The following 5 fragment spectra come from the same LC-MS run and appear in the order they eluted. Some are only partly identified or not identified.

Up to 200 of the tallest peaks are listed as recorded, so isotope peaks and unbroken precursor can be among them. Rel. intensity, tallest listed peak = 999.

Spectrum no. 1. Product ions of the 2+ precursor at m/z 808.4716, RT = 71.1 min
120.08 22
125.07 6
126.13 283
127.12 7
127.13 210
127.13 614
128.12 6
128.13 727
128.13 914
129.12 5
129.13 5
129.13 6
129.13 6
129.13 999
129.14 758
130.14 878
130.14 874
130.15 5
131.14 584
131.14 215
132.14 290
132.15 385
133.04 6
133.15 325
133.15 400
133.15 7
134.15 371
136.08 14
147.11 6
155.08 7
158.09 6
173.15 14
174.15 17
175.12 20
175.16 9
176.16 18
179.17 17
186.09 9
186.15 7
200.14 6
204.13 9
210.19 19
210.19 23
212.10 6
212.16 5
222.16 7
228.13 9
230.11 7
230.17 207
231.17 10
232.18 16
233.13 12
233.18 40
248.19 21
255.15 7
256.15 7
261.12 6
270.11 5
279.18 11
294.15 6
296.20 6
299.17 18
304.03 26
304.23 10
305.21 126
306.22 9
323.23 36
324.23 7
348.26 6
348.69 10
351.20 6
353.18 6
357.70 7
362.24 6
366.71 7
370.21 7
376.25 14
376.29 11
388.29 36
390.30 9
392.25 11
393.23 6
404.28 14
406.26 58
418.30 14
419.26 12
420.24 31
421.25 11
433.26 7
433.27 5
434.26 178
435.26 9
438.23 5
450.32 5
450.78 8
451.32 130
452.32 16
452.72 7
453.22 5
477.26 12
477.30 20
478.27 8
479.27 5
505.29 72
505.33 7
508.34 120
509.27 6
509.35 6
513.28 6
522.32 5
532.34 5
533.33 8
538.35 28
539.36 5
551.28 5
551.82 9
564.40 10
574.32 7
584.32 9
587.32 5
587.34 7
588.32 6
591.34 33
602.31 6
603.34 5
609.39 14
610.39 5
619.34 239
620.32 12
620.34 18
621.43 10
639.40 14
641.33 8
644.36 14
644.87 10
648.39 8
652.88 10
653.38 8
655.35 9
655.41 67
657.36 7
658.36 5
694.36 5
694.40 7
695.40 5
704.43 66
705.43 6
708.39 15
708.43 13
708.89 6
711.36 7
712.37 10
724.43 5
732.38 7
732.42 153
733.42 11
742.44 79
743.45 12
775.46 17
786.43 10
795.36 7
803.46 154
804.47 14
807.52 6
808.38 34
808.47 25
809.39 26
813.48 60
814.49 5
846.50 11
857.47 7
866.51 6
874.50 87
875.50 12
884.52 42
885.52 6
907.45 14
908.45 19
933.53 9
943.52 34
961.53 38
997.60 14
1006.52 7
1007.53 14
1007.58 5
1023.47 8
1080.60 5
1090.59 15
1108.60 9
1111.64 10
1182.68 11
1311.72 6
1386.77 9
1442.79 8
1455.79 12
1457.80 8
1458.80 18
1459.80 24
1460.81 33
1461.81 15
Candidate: [TMTpro]-EANLAASFGK[TMTpro]
Est. probability: 99%
Mods: a TMTpro tag on the N-terminus and a TMTpro tag on K10; Calculated mass: 1614.9227 Da; Error: +3.7 ppm; Cleavages seen: 9 of 9; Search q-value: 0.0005
Peak identities:
451.32 y1
508.34 y2
655.41 y3
742.44 y4
813.48 y5
884.52 y6
997.60 y7
1111.64 y8
1182.68 y9
434.26 b1
505.29 b2
619.34 b3
732.42 b4
803.46 b5
874.50 b6
961.53 b7
1108.60 b8
724.43 y4-18
866.51 y6-18
602.31 b3-17
786.43 b5-17
857.47 b6-17
943.52 b7-18
1090.59 b8-18
406.26 a1
477.30 a2
591.34 a3
704.43 a4
775.46 a5
846.50 a6
933.53 a7
1080.60 a8
808.47 prec^2
158.09 AN-28 internal
186.09 AN internal
200.14 NL-28 internal
212.10 AAS-18 internal
228.13 NL internal
230.11 AAS internal
299.17 ANL internal
370.21 ANLA internal
120.08 imm. F
305.21 intact tag
126.13 reporter ion
127.12 reporter ion
127.13 reporter ion
127.13 reporter ion
128.13 reporter ion
128.13 reporter ion
129.13 reporter ion
129.13 reporter ion
129.13 reporter ion
129.13 reporter ion
129.14 reporter ion
130.14 reporter ion
130.14 reporter ion
130.15 reporter ion
131.14 reporter ion
131.14 reporter ion
132.14 reporter ion
132.15 reporter ion
133.15 reporter ion
133.15 reporter ion
133.15 reporter ion
134.15 reporter ion
306.22 intact tag isotope
435.26 b1 isotope
452.32 y1 isotope
509.35 y2 isotope
620.34 b3 isotope
705.43 a4 isotope
733.42 b4 isotope
743.45 y4 isotope
804.47 b5 isotope
814.49 y5 isotope
875.50 b6 isotope
885.52 y6 isotope

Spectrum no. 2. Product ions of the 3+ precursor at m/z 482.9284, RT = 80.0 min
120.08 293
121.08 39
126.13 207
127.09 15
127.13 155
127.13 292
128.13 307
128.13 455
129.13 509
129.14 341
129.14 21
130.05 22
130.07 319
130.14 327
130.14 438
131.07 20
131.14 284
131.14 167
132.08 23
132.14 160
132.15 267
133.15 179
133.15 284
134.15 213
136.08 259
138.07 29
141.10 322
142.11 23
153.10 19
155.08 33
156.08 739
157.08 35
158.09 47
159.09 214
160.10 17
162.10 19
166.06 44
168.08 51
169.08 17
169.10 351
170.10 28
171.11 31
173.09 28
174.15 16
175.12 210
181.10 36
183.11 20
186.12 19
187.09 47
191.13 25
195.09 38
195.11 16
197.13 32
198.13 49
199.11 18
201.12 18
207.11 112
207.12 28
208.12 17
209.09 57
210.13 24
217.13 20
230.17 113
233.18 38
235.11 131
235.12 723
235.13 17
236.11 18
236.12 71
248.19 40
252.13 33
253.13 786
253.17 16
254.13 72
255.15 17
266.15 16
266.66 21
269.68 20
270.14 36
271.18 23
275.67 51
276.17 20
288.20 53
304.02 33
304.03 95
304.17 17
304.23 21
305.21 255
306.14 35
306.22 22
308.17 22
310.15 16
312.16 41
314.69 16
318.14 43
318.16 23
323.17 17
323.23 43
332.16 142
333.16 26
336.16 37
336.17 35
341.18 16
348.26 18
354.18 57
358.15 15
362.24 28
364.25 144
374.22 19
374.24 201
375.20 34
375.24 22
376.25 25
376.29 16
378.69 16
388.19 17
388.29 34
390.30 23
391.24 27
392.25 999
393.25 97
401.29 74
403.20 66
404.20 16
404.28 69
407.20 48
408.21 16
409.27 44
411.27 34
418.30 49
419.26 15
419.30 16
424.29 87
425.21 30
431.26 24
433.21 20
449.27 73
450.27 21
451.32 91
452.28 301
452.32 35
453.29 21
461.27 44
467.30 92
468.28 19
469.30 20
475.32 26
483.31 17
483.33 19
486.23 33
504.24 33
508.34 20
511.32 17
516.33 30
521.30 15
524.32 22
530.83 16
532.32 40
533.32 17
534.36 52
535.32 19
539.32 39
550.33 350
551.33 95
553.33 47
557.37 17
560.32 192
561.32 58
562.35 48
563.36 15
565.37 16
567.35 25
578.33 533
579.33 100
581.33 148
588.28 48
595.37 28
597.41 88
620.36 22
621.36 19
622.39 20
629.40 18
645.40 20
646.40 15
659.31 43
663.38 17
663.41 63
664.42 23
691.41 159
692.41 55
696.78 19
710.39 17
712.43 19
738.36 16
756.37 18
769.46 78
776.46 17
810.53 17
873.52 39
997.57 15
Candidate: [TMTpro]-SWLPAYATPH
Est. probability: 99%
Mods: a TMTpro tag on the N-terminus; Calculated mass: 1445.7628 Da; Error: +0.4 ppm; Cleavages seen: 9 of 9; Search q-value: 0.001
Peak identities:
156.08 y1
253.13 y2
354.18 y3
425.21 y4
588.28 y5
659.31 y6
756.37 y7
378.69 y7^2
392.25 b1
578.33 b2
691.41 b3
138.07 y1-18
235.12 y2-18
336.17 y3-18
407.20 y4-18
738.36 y7-18
560.32 b2-18
364.25 a1
550.33 a2
663.41 a3
141.10 PA-28 internal
155.08 AT-18 internal
169.10 PA internal
171.11 TP-28 internal
173.09 AT internal
181.10 TP-18 internal
199.11 TP internal
207.11 AY-28 internal
235.11 AY internal
252.13 ATP-18 internal
270.14 ATP internal
306.14 AYA internal
318.14 YAT-18 internal
332.16 PAY internal
336.16 YAT internal
403.20 PAYA internal
433.21 YATP internal
504.24 PAYAT internal
136.08 imm. Y
159.09 imm. W
305.21 intact tag
126.13 reporter ion
127.13 reporter ion
127.13 reporter ion
128.13 reporter ion
128.13 reporter ion
129.13 reporter ion
129.14 reporter ion
129.14 reporter ion
130.14 reporter ion
130.14 reporter ion
131.14 reporter ion
131.14 reporter ion
132.14 reporter ion
132.15 reporter ion
133.15 reporter ion
133.15 reporter ion
134.15 reporter ion
142.11 PA-28 internal isotope
157.08 y1 isotope
160.10 imm. W isotope
170.10 PA internal isotope
208.12 AY-28 internal isotope
236.11 AY internal isotope
236.12 y2-18 isotope
254.13 y2 isotope
306.22 intact tag isotope
333.16 PAY internal isotope
393.25 b1 isotope
404.20 PAYA internal isotope
408.21 y4-18 isotope
551.33 a2 isotope
561.32 b2-18 isotope
579.33 b2 isotope
664.42 a3 isotope
692.41 b3 isotope

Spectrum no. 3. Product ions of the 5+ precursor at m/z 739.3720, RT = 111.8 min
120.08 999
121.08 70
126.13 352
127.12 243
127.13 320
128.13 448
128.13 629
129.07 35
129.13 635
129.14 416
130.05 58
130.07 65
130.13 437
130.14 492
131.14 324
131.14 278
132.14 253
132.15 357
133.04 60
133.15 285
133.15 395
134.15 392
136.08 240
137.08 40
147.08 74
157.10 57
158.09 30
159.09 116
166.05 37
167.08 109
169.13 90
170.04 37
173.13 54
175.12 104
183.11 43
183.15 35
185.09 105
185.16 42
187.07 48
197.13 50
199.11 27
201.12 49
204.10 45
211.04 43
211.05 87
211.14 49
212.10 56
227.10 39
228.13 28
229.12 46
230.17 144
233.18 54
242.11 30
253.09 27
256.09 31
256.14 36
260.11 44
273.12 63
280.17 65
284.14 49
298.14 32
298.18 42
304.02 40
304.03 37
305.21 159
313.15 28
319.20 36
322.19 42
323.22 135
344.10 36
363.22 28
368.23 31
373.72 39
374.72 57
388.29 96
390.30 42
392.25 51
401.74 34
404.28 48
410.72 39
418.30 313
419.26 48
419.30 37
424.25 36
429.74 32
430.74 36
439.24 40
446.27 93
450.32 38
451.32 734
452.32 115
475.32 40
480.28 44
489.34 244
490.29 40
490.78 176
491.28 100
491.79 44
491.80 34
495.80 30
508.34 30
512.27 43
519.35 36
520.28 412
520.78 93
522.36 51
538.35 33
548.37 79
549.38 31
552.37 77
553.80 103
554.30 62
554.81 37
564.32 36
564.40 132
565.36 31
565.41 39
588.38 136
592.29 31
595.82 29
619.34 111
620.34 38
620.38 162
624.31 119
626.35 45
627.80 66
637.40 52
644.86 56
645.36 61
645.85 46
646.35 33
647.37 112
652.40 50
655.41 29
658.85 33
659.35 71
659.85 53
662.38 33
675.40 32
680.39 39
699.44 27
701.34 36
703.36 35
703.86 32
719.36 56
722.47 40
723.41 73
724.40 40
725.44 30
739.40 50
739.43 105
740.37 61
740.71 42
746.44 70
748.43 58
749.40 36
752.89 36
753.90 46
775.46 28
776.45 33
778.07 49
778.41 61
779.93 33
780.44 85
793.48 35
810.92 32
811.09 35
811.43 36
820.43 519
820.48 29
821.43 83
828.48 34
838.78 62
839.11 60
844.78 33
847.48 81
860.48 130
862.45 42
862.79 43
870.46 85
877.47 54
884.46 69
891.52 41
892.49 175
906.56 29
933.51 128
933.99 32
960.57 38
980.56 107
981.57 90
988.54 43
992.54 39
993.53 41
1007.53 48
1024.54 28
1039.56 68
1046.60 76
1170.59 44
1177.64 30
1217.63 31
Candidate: [TMTpro]-IMSSPWM[Oxidation]QVC[Carbamidomethyl]NSFPSLVDYFPGTHHK[TMTpro] with an M+3 precursor
Est. probability: 40%
Peak identities:
451.32 y1
588.38 y2
725.44 y3
363.22 y3^2
980.56 y6
490.78 y6^2
564.32 y7^2
703.36 y9^2
752.89 y10^2
418.30 b1
723.41 b4
1217.63 b8-64
390.30 a1
280.17 PSL-18 internal
298.18 PSL internal
512.27 PSLVD internal
120.08 imm. F
133.04 imm. C(cam)
136.08 imm. Y
159.09 imm. W
305.21 intact tag
126.13 reporter ion
127.12 reporter ion
127.13 reporter ion
128.13 reporter ion
128.13 reporter ion
129.13 reporter ion
129.14 reporter ion
130.13 reporter ion
130.14 reporter ion
131.14 reporter ion
131.14 reporter ion
132.14 reporter ion
132.15 reporter ion
133.15 reporter ion
133.15 reporter ion
134.15 reporter ion
121.08 imm. F isotope
137.08 imm. Y isotope
419.30 b1 isotope
452.32 y1 isotope
491.28 y6^2 isotope
491.79 y6^2 2nd isotope
703.86 y9^2 isotope
724.40 b4 isotope
981.57 y6 isotope

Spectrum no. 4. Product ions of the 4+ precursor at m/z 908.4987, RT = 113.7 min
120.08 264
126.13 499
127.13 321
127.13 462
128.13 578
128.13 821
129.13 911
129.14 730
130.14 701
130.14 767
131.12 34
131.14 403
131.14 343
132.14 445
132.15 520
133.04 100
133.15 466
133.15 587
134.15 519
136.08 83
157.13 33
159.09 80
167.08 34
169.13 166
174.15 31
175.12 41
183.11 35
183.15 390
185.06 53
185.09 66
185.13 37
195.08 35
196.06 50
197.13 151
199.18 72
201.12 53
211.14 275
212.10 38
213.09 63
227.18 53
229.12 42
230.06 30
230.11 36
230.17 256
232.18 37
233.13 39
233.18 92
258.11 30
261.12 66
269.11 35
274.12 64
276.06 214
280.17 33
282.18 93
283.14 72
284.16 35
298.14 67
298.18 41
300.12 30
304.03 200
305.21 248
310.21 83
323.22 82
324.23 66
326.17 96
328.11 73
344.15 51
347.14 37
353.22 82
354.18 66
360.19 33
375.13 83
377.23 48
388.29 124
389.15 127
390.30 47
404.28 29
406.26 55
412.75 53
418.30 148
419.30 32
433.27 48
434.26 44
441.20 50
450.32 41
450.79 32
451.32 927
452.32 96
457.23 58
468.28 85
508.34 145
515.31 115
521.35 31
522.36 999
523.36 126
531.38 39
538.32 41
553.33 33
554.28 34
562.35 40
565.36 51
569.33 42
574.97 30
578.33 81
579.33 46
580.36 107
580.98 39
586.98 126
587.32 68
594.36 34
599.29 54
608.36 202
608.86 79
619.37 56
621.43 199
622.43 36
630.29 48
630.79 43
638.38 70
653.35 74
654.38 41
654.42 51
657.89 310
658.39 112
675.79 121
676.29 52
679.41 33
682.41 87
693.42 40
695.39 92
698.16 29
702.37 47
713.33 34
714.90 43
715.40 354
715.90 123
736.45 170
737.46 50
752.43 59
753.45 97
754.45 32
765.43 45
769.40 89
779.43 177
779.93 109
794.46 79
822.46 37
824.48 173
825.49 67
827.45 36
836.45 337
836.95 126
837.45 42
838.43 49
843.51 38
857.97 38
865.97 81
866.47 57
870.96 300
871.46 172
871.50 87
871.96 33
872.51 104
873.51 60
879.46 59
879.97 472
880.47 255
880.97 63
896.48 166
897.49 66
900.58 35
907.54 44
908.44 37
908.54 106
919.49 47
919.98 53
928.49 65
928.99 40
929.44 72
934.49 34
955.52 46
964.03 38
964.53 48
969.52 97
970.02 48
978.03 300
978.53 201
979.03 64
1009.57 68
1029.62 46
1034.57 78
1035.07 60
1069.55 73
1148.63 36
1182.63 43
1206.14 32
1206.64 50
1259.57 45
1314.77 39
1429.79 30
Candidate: [TMTpro]-YK[TMTpro]EWVDQNSPVLLDDPILC[Carbamidomethyl]DVAK[TMTpro] with an M+1 precursor
Est. probability: 99%
Mods: a TMTpro tag on the N-terminus, a TMTpro tag on K2, carbamidomethylation on C19 and a TMTpro tag on K23; Calculated mass: 3628.9633 Da; Cleavages seen: 20 of 22; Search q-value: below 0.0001
Peak identities:
451.32 y1
522.36 y2
621.43 y3
736.45 y4
896.48 y5
1009.57 y6
468.28 b1
900.58 b2
450.79 b2^2
1029.62 b3
515.31 b3^2
608.36 b4^2
1314.77 b5
657.89 b5^2
1429.79 b6
715.40 b6^2
779.43 b7^2
836.45 b8^2
879.97 b9^2
928.49 b10^2
978.03 b11^2
1034.57 b12^2
1148.63 b14^2
1206.14 b15^2
879.46 y5-17
827.45 b8-18^2
870.96 b9-18^2
919.49 b10-18^2
969.52 b11-17^2
167.08 SP-18 internal
169.13 PV-28 internal
183.15 PI-28 internal
185.09 SP internal
197.13 PV internal
199.18 LL-28 internal
201.12 LD-28 internal
211.14 PI internal
213.09 DP internal
227.18 LL internal
229.12 LD internal
274.12 LC[Carbamidomethyl] internal
276.06 C[Carbamidomethyl]D internal
284.16 SPV internal
310.21 PVL internal
324.23 PIL internal
326.17 DPI internal
328.11 DDP internal
344.15 LDD internal
375.13 C[Carbamidomethyl]DV internal
389.15 LC[Carbamidomethyl]D internal
441.20 LDDP internal
457.23 LLDD internal
538.32 PVLLD internal
562.35 K[TMTpro]E internal
599.29 PILC[Carbamidomethyl]D internal
653.35 PVLLDD internal
133.04 imm. C(cam)
136.08 imm. Y
159.09 imm. W
305.21 intact tag
126.13 reporter ion
127.13 reporter ion
127.13 reporter ion
128.13 reporter ion
128.13 reporter ion
129.13 reporter ion
129.14 reporter ion
130.14 reporter ion
130.14 reporter ion
131.14 reporter ion
131.14 reporter ion
132.14 reporter ion
132.15 reporter ion
133.15 reporter ion
133.15 reporter ion
134.15 reporter ion
452.32 y1 isotope
523.36 y2 isotope
608.86 b4^2 isotope
622.43 y3 isotope
658.39 b5^2 isotope
715.90 b6^2 isotope
737.46 y4 isotope
779.93 b7^2 isotope
836.95 b8^2 isotope
837.45 b8^2 2nd isotope
871.46 b9-18^2 isotope
871.96 b9-18^2 2nd isotope
880.47 b9^2 isotope
880.97 b9^2 2nd isotope
897.49 y5 isotope
919.98 b10-18^2 isotope
928.99 b10^2 isotope
970.02 b11-17^2 isotope
978.53 b11^2 isotope
979.03 b11^2 2nd isotope
1035.07 b12^2 isotope
1206.64 b15^2 isotope

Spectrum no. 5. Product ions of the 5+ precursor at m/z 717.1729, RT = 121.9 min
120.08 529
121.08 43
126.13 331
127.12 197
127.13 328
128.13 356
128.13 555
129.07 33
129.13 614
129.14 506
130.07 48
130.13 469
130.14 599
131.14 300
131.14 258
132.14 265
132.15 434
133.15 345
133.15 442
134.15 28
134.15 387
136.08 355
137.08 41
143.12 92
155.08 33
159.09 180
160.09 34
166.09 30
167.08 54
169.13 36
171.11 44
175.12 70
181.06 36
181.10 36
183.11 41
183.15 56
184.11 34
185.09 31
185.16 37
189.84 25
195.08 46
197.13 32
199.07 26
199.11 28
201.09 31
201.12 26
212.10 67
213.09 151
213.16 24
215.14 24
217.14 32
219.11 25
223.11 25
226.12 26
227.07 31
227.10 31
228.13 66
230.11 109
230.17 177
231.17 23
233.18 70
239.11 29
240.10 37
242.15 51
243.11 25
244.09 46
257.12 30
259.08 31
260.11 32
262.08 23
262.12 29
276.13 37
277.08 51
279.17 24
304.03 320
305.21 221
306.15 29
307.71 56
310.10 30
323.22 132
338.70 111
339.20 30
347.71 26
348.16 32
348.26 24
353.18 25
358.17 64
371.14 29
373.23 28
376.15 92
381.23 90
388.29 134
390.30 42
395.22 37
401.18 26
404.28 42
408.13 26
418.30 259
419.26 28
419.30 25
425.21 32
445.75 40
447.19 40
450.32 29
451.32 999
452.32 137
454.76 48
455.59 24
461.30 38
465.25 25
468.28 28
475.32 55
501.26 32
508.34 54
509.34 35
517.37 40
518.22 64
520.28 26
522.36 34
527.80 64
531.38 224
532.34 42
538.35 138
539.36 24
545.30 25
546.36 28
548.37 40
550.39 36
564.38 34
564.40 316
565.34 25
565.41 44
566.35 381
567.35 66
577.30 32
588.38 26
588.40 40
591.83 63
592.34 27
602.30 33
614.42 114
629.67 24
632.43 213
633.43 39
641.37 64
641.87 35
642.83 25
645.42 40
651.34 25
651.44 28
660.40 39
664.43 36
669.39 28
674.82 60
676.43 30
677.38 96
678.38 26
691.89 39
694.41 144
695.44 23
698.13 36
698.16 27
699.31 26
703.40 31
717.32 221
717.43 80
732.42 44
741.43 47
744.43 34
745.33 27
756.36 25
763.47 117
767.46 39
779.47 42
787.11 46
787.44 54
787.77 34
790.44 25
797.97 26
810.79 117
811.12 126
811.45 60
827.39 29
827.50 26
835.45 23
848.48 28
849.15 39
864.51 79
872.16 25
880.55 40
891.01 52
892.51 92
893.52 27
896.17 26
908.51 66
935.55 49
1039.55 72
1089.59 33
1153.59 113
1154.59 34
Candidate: [TMTpro]-LLTM[Oxidation]EMNPDYAAITQQMLNFAGLQDK[TMTpro] with an M+1 precursor
Est. probability: 75%
Could also be: [TMTpro]-LLTMEM[Oxidation]NPDYAAITQQMLNFAGLQDK[TMTpro] with an M+1 precursor (prob. 10%)
The fragments leave the site open.
Peak identities for the leading candidate:
451.32 y1
566.35 y2
694.41 y3
347.71 y3^2
864.51 y5
935.55 y6
468.28 y6^2
418.30 b1
531.38 b2
632.43 b3
779.47 b4
908.51 b5
1039.55 b6
1153.59 b7
677.38 y3-17
338.70 y3-18^2
614.42 b3-18
1089.59 b7-64
390.30 a1
129.07 AG internal
143.12 GL-28 internal
171.11 GL internal
184.11 NP-28 internal
185.09 PD-28 internal
197.13 LT-18 internal
212.10 NP internal
213.09 PD internal
215.14 LT internal
219.11 FA internal
228.13 LN internal
230.11 TQ internal
242.15 LQ internal
244.09 QD internal
257.12 QQ internal
259.08 M[Oxidation]E-18 internal
260.11 QM internal
262.12 NF internal
276.13 FAG internal
277.08 M[Oxidation]E internal
306.15 YAA internal
358.17 TQQ internal
376.15 PDY internal
408.13 M[Oxidation]EM internal
447.19 PDYA internal
518.22 PDYAA internal
120.08 imm. F
136.08 imm. Y
305.21 intact tag
126.13 reporter ion
127.12 reporter ion
127.13 reporter ion
128.13 reporter ion
128.13 reporter ion
129.13 reporter ion
129.14 reporter ion
130.13 reporter ion
130.14 reporter ion
131.14 reporter ion
131.14 reporter ion
132.14 reporter ion
132.15 reporter ion
133.15 reporter ion
133.15 reporter ion
134.15 reporter ion
134.15 reporter ion
121.08 imm. F isotope
137.08 imm. Y isotope
339.20 y3-18^2 isotope
419.30 b1 isotope
452.32 y1 isotope
567.35 y2 isotope
633.43 b3 isotope
678.38 y3-17 isotope
1154.59 b7 isotope

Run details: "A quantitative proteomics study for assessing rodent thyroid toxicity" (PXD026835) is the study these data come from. organism=Rattus norvegicus. The sample: strain: Wistar (RjHan:WI), male; material: liver; fraction: 1. The peptides come from proteins digested with trypsin. The instrument in this experiment was Q Exactive HF; ions were fragmented by HCD.